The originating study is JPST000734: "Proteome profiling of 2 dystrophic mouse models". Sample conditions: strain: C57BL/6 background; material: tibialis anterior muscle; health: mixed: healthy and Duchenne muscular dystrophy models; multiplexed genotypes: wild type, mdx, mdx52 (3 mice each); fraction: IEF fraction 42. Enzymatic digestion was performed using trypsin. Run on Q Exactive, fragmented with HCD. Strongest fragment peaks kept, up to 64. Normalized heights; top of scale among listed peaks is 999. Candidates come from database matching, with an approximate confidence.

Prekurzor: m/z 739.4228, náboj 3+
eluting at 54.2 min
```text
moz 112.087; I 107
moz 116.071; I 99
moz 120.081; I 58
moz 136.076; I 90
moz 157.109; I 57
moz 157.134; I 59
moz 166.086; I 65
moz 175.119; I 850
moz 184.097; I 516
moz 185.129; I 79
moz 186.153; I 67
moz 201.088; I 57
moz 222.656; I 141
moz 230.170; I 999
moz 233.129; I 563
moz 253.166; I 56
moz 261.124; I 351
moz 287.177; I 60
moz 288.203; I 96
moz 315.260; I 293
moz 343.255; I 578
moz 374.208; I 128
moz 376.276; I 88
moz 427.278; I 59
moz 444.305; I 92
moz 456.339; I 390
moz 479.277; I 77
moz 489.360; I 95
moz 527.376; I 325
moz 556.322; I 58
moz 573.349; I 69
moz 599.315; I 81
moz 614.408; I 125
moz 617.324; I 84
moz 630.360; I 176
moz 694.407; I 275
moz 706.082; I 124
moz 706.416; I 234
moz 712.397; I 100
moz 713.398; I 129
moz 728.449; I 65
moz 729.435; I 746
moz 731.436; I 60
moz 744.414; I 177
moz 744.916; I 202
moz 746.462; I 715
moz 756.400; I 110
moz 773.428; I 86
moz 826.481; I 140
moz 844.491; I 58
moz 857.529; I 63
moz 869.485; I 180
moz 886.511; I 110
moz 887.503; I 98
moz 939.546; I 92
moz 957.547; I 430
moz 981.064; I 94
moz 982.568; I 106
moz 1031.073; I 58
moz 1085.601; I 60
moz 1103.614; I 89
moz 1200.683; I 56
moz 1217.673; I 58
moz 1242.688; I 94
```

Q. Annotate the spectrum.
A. 175.119 y1, 444.305 y3, 222.656 y3++, 573.349 y4, 287.177 y4++, 773.428 y6, 886.511 y7, 630.360 y10++, 744.414 y11++, 343.255 b1, 456.339 b2, 527.376 b3, 614.408 b4, 729.435 b5, 957.547 b6, 479.277 b6++, 1217.673 b8, 157.109 y1-H2O, 427.278 y3-NH3, 556.322 y4-NH3, 756.400 y6-NH3, 869.485 y7-NH3, 982.568 y8-NH3, 1242.688 y10-NH3, 315.260 a1, 157.134 internal LA-CO, 185.129 internal LA, 201.088 internal AE, 233.129 internal PY-CO, 261.124 internal PY, 374.208 internal PYI, 112.087 R-NH3 immonium, 136.076 Y immonium, 230.170 tag ion, 744.916 y11++ M+1

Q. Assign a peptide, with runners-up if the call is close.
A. [TMT6plex]-ILASDK[Succinyl]PYILAEELRR
Match probability: 90%

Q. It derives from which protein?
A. Alpha-actinin-2 (Actn2, Q9JI91), residues 837 to 852.